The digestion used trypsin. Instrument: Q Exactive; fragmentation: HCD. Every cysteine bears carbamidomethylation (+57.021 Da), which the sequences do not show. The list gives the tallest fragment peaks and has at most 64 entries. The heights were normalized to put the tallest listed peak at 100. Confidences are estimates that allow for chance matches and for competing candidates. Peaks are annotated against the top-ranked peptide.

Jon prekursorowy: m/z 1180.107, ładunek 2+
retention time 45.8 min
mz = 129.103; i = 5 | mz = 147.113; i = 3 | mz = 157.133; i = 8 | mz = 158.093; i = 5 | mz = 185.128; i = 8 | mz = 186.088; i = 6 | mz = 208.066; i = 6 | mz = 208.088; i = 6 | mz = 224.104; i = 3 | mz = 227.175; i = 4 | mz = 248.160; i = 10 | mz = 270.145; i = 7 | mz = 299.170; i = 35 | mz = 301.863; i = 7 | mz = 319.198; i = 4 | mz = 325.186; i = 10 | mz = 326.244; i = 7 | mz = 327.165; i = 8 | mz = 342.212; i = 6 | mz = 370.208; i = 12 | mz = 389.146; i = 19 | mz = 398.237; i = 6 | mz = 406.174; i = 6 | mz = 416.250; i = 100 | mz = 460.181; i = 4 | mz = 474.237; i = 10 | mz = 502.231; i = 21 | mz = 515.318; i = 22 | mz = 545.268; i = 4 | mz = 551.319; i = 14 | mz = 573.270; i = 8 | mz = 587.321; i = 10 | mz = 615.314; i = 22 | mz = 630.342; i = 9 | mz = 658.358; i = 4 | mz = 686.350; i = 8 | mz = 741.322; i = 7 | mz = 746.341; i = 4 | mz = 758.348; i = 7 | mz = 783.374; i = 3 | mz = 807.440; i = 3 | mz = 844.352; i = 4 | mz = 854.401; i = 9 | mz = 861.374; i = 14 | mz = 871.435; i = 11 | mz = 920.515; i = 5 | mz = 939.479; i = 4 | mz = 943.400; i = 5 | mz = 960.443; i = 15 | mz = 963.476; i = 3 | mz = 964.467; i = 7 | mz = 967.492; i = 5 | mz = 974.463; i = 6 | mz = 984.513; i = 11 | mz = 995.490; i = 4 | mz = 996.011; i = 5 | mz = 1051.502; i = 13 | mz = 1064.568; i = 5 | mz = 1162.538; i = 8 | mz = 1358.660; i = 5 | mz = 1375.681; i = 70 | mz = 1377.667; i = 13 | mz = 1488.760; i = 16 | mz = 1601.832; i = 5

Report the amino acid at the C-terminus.
K, that is, lysine.

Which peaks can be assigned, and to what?
y1 +K 147.11; y2 +T 248.16; y3 +A 319.20; y4 +P 416.25; y5 +V 515.32; y6 +D 630.34; y9 +GNY 964.47; y10 +S 1051.50; y13 +PVQ 1375.68; y14 +L 1488.76; y15 +I 1601.83; y19(2+) 995.49; b2 +AL 185.13; b3 +N 299.17; b4 +A 370.21; b8 758.35; b9 +I 871.44; b10 +L 984.51; y1-H2O 129.10; y4-H2O 398.24; y11-NH3 1162.54; y13-NH3 1358.66; b8-NH3 741.32; b9-NH3 854.40; b10-CH4SO 920.52; b10-NH3 967.49; a2 157.13; a4 342.21; internal NA-CO 158.09; internal NA 186.09; internal IL 227.18; internal PAT 270.15; internal PVQ 325.19; internal PSGM[Oxidation] 389.15; internal PSGM[Oxidation]I 502.23; internal PSGM[Oxidation]IL 615.31

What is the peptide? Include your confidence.
ALNAPSGM[Oxidation]ILPVQSGNYDVPATK
Conf.: 0.99
Also possible: n/a

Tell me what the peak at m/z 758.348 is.
m/z 758.348 represents b8, namely the first 8 residues (ALNAPSGM), charge 1+.

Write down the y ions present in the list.
y1, y2, y3, y4, y5, y6, y9, y10, y13, y14, y15 and y19.

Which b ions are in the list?
b2, b3, b4, b8, b9 and b10.